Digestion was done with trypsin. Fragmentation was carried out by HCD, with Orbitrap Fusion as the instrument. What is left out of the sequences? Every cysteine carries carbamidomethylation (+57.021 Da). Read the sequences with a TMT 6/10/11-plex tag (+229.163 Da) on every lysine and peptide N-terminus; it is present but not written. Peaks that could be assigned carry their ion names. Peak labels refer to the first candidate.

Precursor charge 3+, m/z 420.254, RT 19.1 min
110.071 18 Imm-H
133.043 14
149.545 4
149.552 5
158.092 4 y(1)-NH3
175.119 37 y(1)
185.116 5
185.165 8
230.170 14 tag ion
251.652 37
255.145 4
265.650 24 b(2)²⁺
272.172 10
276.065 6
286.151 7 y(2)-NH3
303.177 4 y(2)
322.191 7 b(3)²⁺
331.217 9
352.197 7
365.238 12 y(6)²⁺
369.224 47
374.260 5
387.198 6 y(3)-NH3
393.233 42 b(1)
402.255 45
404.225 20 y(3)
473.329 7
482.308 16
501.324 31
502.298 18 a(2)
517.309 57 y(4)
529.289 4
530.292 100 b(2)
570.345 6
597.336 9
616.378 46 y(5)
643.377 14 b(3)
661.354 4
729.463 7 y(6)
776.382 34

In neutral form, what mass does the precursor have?
By the relation M = (m/z − 1.00728) × 3, M is 1257.740 Da.

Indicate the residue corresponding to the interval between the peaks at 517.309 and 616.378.
Taking the difference yields 99.069, in agreement with valine (V), residue mass 99.068.

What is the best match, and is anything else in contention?
YHLVLTQR [99%]
Further peaks fit a co-eluting peptide: TAVCDIPPR, 3+, precursor 419.90. Ions: y(2) at 272.172 | y(3) at 369.224 | b(2) at 402.255 | y(4) at 482.308 | b(3) at 501.324 | y(5) at 597.336 | b(4) at 661.354 | b(5) at 776.382